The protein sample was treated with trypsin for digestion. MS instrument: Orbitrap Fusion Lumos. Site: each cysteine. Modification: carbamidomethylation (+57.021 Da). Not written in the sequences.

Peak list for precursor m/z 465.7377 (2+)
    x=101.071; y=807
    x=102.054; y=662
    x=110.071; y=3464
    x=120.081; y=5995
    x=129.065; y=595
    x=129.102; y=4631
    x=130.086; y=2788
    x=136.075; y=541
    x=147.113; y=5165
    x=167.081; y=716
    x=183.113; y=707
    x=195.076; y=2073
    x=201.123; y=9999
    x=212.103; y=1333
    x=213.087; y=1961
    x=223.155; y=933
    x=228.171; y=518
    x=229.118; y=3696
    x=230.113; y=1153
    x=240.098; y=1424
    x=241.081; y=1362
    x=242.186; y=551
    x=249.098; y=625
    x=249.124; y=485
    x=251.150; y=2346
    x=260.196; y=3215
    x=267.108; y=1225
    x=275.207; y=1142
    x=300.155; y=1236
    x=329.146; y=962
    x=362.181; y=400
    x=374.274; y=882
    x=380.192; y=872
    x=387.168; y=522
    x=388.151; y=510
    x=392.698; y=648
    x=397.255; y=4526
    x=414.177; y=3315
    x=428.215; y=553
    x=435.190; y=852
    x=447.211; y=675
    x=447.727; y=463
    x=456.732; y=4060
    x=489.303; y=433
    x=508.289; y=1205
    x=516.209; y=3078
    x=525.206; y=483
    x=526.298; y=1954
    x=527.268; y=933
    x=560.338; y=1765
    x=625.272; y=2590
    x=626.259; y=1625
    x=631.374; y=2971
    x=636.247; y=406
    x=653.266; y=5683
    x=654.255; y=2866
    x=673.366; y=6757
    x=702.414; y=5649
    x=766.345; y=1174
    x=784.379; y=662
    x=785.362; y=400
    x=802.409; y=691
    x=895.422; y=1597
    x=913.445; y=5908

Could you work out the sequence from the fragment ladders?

The precursor at m/z 465.7377 with charge 2+ has a neutral mass of 929.461 Da.

Stepping through the y ions from the C-terminus, beginning from water plus a proton (19.018):
y1 147.113: +128.095 = K
y2 260.196: +113.083 = L/I
y3 397.255: +137.059 = H
y4 526.298: +129.043 = E
y5 673.366: +147.068 = F
y6 802.409: +129.043 = E
From the last y ion to the whole peptide (MH+): 128.06 = Q

The matched peptide reads QEFEHLK and has a calculated mass of 929.461 Da. The masses do not tell L from I, so that choice is not read from the ladders.

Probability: 0.99
What each peak is:
101.071  a1
102.054  Imm-E
110.071  Imm-H
120.081  Imm-F
129.102  y1-H2O
130.086  y1-NH3
147.113  y1
223.155  internal HL-CO
230.113  a2
240.098  b2-H2O
241.081  b2-NH3
242.186  y2-H2O
249.098  internal EH-H2O
251.150  internal HL
260.196  y2
267.108  internal EH
362.181  internal EHL-H2O
380.192  internal EHL
387.168  b3-H2O
388.151  b3-NH3
392.698  y6-H2O 2+
397.255  y3
414.177  internal FEH
456.732  precursor-H2O 2+
508.289  y4-H2O
516.209  b4-H2O
526.298  y4
653.266  b5-H2O
654.255  b5-NH3
673.366  y5
766.345  b6-H2O
802.409  y6